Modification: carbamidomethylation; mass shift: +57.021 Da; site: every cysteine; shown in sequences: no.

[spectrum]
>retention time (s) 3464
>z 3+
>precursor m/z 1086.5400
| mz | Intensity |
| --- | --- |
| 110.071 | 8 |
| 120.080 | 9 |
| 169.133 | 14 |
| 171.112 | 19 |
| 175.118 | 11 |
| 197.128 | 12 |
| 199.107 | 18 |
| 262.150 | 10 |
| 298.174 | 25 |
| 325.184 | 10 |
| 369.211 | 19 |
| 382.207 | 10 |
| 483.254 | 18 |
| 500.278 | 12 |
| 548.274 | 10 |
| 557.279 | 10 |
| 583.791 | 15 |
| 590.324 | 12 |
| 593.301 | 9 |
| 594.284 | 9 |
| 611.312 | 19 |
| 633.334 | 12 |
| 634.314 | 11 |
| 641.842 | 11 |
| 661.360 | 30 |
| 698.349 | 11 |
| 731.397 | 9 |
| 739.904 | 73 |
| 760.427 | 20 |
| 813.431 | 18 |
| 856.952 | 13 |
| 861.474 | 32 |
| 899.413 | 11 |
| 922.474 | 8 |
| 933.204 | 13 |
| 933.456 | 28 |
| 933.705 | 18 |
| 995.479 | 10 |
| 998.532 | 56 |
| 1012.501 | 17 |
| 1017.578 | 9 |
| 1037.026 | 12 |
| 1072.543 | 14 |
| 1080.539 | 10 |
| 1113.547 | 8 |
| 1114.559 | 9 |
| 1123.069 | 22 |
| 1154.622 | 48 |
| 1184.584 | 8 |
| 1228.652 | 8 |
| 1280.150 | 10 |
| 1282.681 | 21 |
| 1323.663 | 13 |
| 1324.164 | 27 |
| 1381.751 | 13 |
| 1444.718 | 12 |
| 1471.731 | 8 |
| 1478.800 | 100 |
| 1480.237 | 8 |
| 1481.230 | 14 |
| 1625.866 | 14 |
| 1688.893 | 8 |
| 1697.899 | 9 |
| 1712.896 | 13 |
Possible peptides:
#1 TPVANQSSNLTATQMSFPVQGVHTVAQTVSR with an M+1 precursor (prob. 0.90)
Chemical formula: C138H226N42O47S
Calculated monoisotopic mass: 3255.6306 Da
Species: Homo sapiens
Residues the ladder does not order: T1-P2, S8-N9, T13-Q14, G21-V22, Q27-V29
Fragment annotation: 110.071 is imm H, 120.080 is imm F, 169.133 is internal PV-CO, 171.112 is a2, 175.118 is y1, 197.128 is internal PV, 199.107 is b2, 262.150 is y2, 298.174 is b3, 325.184 is internal PVQ, 369.211 is b4, 382.207 is internal PVAN, 483.254 is b5, 590.324 is y5, 593.301 is b6-H2O, 594.284 is b6-NH3, 611.312 is b6, 633.334 is y12-NH3++, 641.842 is y12++, 661.360 is y6, 698.349 is b7, 731.397 is y14-NH3++, 739.904 is y14++, 760.427 is y7, 813.431 is y15++, 856.952 is y16++, 861.474 is y8, 899.413 is b9, 922.474 is y17++, 995.479 is b10-NH3, 998.532 is y9, 1012.501 is b10, 1037.026 is y19++, 1072.543 is y20++, 1080.539 is precursor-NH3+++, 1113.547 is b11, 1114.559 is y21-NH3++, 1123.069 is y21++, 1154.622 is y11, 1184.584 is b12, 1280.150 is y24++, 1282.681 is y12, 1323.663 is y25++, 1324.164 is y25++ 13C, 1381.751 is y13, 1444.718 is y27++, 1471.731 is y28-NH3++, 1478.800 is y14, 1480.237 is y28++, 1625.866 is y15, 1712.896 is y16

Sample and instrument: Sample source (organism): Homo sapiens. Experimental condition: strain: HEK293; material: cells; extract: total proteome; method: SILAC labelling; fraction: 10. Digestion was done with trypsin. Fragment ions were generated by HCD.